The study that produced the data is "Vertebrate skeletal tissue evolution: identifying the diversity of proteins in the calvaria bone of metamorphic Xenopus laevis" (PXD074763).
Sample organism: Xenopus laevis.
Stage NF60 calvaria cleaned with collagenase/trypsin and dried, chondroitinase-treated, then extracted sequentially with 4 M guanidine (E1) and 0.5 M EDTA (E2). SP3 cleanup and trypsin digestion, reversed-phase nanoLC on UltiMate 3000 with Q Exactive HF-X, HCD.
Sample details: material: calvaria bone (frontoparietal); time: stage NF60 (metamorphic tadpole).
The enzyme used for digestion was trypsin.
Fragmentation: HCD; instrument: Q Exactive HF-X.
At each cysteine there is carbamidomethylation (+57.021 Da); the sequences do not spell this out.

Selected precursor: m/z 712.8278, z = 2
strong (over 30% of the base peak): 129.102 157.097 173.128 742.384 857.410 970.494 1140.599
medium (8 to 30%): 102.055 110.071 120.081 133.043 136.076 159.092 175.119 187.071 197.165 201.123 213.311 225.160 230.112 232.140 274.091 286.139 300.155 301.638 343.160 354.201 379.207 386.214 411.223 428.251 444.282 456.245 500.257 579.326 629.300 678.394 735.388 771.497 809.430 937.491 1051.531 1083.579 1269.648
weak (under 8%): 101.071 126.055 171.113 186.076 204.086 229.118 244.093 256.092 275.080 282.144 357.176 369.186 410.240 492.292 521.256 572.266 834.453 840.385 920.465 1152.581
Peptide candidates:
1. TQENVVLSNCNF [unlikely, 30%]
Identified fragments:
101.07: imm Q
102.06: imm E
120.08: imm F
133.04: imm C(cam)
230.11: b2
572.27: b5